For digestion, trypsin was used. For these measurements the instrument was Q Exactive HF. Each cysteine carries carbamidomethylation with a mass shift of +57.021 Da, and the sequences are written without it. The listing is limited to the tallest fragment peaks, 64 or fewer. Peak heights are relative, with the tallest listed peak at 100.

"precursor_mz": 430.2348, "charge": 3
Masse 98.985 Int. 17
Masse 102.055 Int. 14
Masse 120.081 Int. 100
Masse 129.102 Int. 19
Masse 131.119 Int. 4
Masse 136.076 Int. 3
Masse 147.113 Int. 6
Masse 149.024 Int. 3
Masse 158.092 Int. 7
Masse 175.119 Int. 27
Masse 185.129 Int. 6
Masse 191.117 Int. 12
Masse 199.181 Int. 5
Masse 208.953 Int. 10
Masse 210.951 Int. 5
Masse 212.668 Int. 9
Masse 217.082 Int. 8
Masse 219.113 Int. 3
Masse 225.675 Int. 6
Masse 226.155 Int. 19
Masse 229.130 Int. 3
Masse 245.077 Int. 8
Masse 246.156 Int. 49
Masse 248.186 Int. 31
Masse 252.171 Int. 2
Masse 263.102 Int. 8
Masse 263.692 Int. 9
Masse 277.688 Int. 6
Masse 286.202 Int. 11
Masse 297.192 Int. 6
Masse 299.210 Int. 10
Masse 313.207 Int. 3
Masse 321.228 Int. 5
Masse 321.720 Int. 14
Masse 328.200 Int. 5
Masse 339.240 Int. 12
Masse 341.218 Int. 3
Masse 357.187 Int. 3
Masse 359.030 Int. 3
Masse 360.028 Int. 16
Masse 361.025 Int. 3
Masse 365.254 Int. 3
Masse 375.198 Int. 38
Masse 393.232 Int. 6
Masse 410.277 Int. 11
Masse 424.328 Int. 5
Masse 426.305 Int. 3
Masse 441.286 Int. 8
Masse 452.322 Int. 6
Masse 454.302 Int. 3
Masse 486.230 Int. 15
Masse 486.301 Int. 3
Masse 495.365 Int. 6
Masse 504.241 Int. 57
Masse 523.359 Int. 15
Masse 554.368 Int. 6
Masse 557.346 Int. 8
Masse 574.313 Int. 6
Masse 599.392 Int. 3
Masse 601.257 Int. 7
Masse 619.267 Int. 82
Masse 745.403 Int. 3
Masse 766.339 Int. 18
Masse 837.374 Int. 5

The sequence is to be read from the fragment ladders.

The precursor at m/z 430.2348 with charge 3+ has a neutral mass of 1287.683 Da.

y series read C-terminus first; origin at water plus a proton (19.018):
y1 175.119: +156.101 = R
y2 246.156: +71.037 = A
y3 375.198: +129.042 = E
y4 504.241: +129.043 = E
y5 619.267: +115.026 = D
y6 766.339: +147.072 = F
y7 837.374: +71.035 = A
From the final y ion to the full peptide (MH+): 451.32 = a gap, not read here

b ions, from the N-terminus, starting at a proton (1.007):
b2 226.155: +225.148 = a gap consistent with K + P
b3 339.240: +113.085 = L/I
b4 452.322: +113.082 = L/I
b5 523.359: +71.037 = A

Combined: <gap 225.148>LLAFDEEAR. These steps give only the mass of each gap. I and L are not distinguished.

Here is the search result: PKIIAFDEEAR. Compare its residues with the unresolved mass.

225.148 Da is PK, whose residues add up to 225.148.
Calculated mass 1287.682 Da; observed 1287.683 Da.

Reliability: confident
Assignments: {"175.119": "y1", "246.156": "y2", "375.198": "y3", "504.241": "y4", "619.267": "y5", "766.339": "y6", "837.374": "y7", "226.155": "b2", "339.240": "b3", "452.322": "b4", "523.359": "b5", "393.232": "b7++", "158.092": "y1-NH3", "229.130": "y2-NH3", "357.187": "y3-H2O", "486.230": "y4-H2O", "601.257": "y5-H2O", "321.228": "b3-H2O", "424.328": "a4", "495.365": "a5", "185.129": "IA internal", "191.117": "AF-CO internal", "217.082": "DE-CO internal", "219.113": "AF internal", "245.077": "DE internal", "263.102": "FD internal", "426.305": "KIIA internal", "102.055": "E immonium", "120.081": "F immonium"}